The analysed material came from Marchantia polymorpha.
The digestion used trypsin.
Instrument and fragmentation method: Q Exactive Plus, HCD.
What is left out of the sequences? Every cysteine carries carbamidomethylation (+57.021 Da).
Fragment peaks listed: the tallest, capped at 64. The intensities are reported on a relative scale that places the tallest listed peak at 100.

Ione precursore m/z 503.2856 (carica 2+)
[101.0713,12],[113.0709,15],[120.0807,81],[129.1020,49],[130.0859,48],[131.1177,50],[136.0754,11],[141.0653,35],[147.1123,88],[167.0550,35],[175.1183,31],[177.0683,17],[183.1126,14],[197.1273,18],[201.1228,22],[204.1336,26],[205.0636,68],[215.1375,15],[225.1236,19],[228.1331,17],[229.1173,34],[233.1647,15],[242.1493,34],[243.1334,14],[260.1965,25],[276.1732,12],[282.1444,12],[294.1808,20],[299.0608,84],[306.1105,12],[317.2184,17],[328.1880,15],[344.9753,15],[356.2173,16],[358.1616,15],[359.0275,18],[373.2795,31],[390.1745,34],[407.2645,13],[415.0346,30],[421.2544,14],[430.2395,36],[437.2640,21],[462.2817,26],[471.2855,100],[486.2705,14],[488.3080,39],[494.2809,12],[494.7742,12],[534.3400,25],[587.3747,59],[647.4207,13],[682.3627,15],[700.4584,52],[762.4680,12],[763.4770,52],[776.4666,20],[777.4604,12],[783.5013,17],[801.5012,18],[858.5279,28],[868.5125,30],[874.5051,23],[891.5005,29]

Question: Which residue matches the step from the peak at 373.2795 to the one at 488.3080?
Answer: That is a gap of 115.0285, so it matches aspartate (D) (residue mass 115.0269).

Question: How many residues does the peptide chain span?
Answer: The peptide has 9 residues.

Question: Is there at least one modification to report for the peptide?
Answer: Yes. Modification(s): oxidation on M1.

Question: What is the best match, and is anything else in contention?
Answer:
1. M[Oxidation]GTLVDLLK	99%

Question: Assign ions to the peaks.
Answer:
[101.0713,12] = unknown,[113.0709,15] = unknown,[120.0807,81] = unknown,[129.1020,49] = y1-H2O,[130.0859,48] = y1-NH3,[131.1177,50] = unknown,[136.0754,11] = unknown,[141.0653,35] = b2-CH4SO,[147.1123,88] = y1,[167.0550,35] = unknown,[175.1183,31] = unknown,[177.0683,17] = a2,[183.1126,14] = unknown,[197.1273,18] = unknown,[201.1228,22] = unknown,[204.1336,26] = unknown,[205.0636,68] = b2,[215.1375,15] = unknown,[225.1236,19] = unknown,[228.1331,17] = unknown,[229.1173,34] = unknown,[233.1647,15] = unknown,[242.1493,34] = unknown,[243.1334,14] = unknown,[260.1965,25] = y2,[276.1732,12] = unknown,[282.1444,12] = unknown,[294.1808,20] = unknown,[299.0608,84] = unknown,[306.1105,12] = b3,[317.2184,17] = unknown,[328.1880,15] = internal LVD,[344.9753,15] = unknown,[356.2173,16] = unknown,[358.1616,15] = unknown,[359.0275,18] = unknown,[373.2795,31] = y3,[390.1745,34] = unknown,[407.2645,13] = unknown,[415.0346,30] = unknown,[421.2544,14] = y8-NH3²⁺,[430.2395,36] = unknown,[437.2640,21] = unknown,[462.2817,26] = unknown,[471.2855,100] = precursor-CH4SO²⁺,[486.2705,14] = unknown,[488.3080,39] = y4,[494.2809,12] = precursor-H2O²⁺,[494.7742,12] = precursor-NH3²⁺,[534.3400,25] = unknown,[587.3747,59] = y5,[647.4207,13] = unknown,[682.3627,15] = unknown,[700.4584,52] = y6,[762.4680,12] = unknown,[763.4770,52] = unknown,[776.4666,20] = unknown,[777.4604,12] = unknown,[783.5013,17] = y7-H2O,[801.5012,18] = y7,[858.5279,28] = y8,[868.5125,30] = unknown,[874.5051,23] = unknown,[891.5005,29] = unknown

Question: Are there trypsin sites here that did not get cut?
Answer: No missed sites.

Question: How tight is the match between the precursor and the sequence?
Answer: -1.0 ppm, based on a calculated m/z of 503.2861.